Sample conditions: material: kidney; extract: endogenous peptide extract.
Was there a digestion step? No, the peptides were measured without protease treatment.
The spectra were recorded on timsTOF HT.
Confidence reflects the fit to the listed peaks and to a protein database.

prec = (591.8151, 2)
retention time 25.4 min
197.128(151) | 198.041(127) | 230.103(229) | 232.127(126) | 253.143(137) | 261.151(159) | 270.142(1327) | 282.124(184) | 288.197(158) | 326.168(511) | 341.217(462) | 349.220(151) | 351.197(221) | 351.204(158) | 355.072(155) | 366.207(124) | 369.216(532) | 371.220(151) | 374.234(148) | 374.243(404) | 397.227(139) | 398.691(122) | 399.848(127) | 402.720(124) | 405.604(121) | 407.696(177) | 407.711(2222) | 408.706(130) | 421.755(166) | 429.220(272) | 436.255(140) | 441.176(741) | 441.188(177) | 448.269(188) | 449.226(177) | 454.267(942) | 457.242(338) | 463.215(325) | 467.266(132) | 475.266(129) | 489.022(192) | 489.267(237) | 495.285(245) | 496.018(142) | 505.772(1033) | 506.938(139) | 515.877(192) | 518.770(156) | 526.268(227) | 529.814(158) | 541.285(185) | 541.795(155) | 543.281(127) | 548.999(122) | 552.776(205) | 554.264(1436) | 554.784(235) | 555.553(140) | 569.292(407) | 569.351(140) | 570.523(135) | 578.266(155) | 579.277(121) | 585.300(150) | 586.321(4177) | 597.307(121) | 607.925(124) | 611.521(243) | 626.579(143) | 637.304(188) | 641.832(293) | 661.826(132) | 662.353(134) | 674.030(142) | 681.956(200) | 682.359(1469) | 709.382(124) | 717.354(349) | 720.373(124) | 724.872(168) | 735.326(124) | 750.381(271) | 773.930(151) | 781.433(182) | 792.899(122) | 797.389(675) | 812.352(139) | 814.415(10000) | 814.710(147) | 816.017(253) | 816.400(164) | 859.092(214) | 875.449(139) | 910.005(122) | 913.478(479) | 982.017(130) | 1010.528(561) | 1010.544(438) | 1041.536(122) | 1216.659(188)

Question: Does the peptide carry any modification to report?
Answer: Nope.

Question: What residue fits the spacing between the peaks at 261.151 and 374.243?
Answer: A residue mass of 113.084, that of leucine or isoleucine (L/I), matches the observed gap of 113.092.

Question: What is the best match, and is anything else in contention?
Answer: TAPVPMPDLKN [99%]

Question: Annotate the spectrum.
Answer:
261.151: y_2 +KN
374.243: y_3 +L
489.267: y_4 +D
586.321: y_5 +P
717.354: y_6 +M
814.415: y_7 +P
407.711: y_7++
913.478: y_8 +V
457.242: y_8++
1010.528: y_9 +P
505.772: y_9++
541.285: y_10++ +A
270.142: b_3 +TAP
369.216: b_4 +V
597.307: b_6 +PM
569.292: y_5-NH3
797.389: y_7-NH3
351.204: b_4-H2O
341.217: a_4
197.128: int(PV)
326.168: int(PDL)
454.267: int(PDLK)
554.264: int(PMPDL)
637.304: int(PVPMPD)
682.359: int(PMPDLK)